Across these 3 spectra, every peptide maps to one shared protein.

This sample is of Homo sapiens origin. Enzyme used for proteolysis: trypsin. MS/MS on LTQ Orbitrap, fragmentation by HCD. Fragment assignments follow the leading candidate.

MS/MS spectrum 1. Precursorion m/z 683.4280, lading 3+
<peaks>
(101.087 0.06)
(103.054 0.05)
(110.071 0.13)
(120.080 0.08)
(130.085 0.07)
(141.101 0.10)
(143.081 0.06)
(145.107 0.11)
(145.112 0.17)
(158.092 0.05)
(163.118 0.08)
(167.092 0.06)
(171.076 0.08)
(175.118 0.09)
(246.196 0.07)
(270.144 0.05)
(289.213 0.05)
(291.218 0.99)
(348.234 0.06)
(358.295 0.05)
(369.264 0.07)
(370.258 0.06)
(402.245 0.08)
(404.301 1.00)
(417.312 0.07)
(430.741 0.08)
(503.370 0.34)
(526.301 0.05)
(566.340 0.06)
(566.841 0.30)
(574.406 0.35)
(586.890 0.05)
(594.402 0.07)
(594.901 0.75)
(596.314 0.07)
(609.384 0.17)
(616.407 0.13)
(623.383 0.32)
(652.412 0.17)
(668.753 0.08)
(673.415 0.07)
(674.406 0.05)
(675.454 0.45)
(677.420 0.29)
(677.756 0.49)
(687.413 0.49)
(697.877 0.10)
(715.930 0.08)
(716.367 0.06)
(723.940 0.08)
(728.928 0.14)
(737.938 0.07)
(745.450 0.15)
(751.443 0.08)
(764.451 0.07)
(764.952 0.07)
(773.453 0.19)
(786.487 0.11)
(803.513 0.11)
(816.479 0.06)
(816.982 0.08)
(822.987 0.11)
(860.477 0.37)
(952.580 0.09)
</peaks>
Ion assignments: y2 404.301; y1 291.218; y8^2 594.901; b8^2 687.413; p-NH3^3 677.756; y5 675.454; b5 860.477; y4 574.406; y3 503.370; b7^2 623.383; b6^2 566.841; p-H2O^3 677.420; b10^2 773.453; y9^2 652.412; b4 745.450; b9-H2O^2 728.928; b3 616.407; y6-NH3 786.487; b11^2 822.987; y6 803.513; b5^2 430.741; y12^2 13C 816.982; b10-NH3^2 764.952; b9^2 737.938; b1 417.312; b10-H2O^2 764.451; y12^2 816.479
Suggested sequence: [iTRAQ4plex]-K[iTRAQ4plex]AQEDK[iTRAQ4plex]LQTAVLK[iTRAQ4plex] [secure, 99%]

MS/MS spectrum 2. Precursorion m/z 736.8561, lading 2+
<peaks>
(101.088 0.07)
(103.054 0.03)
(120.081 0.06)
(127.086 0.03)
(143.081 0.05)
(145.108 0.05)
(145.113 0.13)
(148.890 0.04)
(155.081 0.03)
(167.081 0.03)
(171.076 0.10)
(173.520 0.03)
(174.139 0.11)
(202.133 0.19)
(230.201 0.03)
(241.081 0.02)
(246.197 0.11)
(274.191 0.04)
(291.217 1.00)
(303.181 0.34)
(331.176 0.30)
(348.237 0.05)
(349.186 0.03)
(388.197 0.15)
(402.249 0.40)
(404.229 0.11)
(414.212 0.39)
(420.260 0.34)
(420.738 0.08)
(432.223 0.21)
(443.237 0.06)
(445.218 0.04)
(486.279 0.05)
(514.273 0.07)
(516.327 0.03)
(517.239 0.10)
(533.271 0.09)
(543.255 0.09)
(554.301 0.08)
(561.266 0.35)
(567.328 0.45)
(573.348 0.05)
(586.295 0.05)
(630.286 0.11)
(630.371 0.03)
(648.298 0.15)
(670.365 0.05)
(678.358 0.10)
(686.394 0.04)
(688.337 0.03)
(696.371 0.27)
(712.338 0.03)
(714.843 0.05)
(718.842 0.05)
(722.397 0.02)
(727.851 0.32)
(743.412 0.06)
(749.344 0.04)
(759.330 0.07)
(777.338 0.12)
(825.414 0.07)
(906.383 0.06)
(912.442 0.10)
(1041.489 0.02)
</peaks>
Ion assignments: y1 291.217; y3 567.328; y2-H2O 402.249; b3-H2O 414.212; b4 561.266; a2 303.181; y2 420.260; p-H2O^2 727.851; b2 331.176; y4 696.371; b3 432.223; b1 202.133; b5 648.298; b6 777.338; a3 404.229; a1 174.139; b5-H2O 630.286; y6 912.442; y4-H2O 678.358; a4 533.271; b4-H2O 543.255; b6-H2O 759.330; y5 825.414; immonium F 120.081; b7 906.383; y1-NH3 274.191; a6 749.344; y7 1041.489
Suggested sequence: [iTRAQ4plex]-GETESEEFEK[iTRAQ4plex] [secure, 99%]

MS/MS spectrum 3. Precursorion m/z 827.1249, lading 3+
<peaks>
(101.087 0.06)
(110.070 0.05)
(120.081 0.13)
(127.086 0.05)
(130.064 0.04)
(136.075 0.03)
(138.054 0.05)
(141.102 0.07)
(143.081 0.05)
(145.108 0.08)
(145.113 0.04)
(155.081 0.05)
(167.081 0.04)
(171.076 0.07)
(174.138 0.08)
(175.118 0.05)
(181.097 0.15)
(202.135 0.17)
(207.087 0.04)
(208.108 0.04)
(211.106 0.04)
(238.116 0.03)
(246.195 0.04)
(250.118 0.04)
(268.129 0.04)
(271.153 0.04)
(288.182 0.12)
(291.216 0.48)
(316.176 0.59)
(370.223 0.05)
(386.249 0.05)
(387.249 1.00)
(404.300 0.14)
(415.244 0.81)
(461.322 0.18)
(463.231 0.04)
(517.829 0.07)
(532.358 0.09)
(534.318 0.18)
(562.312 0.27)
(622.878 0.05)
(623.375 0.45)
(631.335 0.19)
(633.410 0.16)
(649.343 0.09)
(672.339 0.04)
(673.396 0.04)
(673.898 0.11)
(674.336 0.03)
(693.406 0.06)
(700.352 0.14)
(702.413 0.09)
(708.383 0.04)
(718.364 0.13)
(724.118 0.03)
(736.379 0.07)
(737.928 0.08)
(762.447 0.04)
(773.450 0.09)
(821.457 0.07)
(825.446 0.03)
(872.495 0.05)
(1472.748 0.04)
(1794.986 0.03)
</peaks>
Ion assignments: a3 387.249; b3 415.244; b2 316.176; y1 291.216; y9^2 623.375; b4 562.312; b5-H2O 631.335; a4 534.318; y3 461.322; b1 202.135; y5 633.410; y2 404.300; b6-H2O 718.364; immonium F 120.081; a2 288.182; y10^2 673.898; b5 649.343; y13^2 773.450; y11^2 702.413; y4 532.358; a1 174.138; y12^2 737.928; y7^2 517.829; p-NH3^3 821.457; b6 736.379; y11-H2O^2 693.406; internal AA 143.081; y15^2 872.495; y6 762.447; a6 708.383
Suggested sequence: [iTRAQ4plex]-GNVFSSPTAAGTPNK[iTRAQ4plex]ETAGLK[iTRAQ4plex] [secure, 99%]

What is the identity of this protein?
Caldesmon (CALD1, Q05682).

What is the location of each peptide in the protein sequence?
KAQEDKLQTAVLK (422-434), GETESEEFEK (544-553), GNVFSSPTAAGTPNKETAGLK (719-739).

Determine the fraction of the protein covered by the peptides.
The coverage comes to 44 of 793 residues, or 6%.